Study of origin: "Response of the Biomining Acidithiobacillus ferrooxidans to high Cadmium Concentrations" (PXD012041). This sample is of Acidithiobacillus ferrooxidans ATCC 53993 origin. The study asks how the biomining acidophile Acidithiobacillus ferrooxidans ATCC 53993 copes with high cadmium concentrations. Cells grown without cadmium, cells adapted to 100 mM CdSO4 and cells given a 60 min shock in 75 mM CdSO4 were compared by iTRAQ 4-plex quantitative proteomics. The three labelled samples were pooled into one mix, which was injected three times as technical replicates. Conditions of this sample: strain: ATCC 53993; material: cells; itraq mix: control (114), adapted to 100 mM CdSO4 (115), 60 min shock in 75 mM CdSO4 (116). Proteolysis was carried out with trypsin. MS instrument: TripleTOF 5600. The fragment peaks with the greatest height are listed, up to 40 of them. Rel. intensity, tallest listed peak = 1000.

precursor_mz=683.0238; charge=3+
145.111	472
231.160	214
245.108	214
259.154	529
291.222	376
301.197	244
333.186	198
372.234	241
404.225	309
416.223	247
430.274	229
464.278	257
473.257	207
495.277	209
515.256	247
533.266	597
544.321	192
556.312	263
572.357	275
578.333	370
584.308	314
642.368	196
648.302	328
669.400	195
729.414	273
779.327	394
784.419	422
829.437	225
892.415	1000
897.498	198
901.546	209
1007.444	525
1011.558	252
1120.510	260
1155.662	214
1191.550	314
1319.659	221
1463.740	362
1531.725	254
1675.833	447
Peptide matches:
1. [iTRAQ4plex]-NLPDK[iTRAQ4plex]AIDLMDEAASR (99%)
Formula: C81[13C]6H147N23[15N]2O29S
Mass error: -8.0 ppm
Protein: Chaperone protein ClpB (clpB, A0A2W1KKW6)
Taxon: Acidithiobacillus ferrooxidans
Interpreted peaks:
145.111	472 ?
231.160	214 a1
245.108	214 ?
259.154	529 b1
291.222	376 ?
301.197	244 ?
333.186	198 y3
372.234	241 b2
404.225	309 y4
416.223	247 ?
430.274	229 ?
464.278	257 b6++
473.257	207 ?
495.277	209 ?
515.256	247 y5-H2O
533.266	597 y5
544.321	192 ?
556.312	263 ?
572.357	275 ?
578.333	370 b8++
584.308	314 b4
642.368	196 ?
648.302	328 y6
669.400	195 internal-PDK[iTRAQ4plex]AI
729.414	273 ?
779.327	394 y7
784.419	422 ?
829.437	225 ?
892.415	1000 y8
897.498	198 ?
901.546	209 ?
1007.444	525 y9
1011.558	252 ?
1120.510	260 y10
1155.662	214 b8
1191.550	314 y11
1319.659	221 ?
1463.740	362 y12
1531.725	254 ?
1675.833	447 y14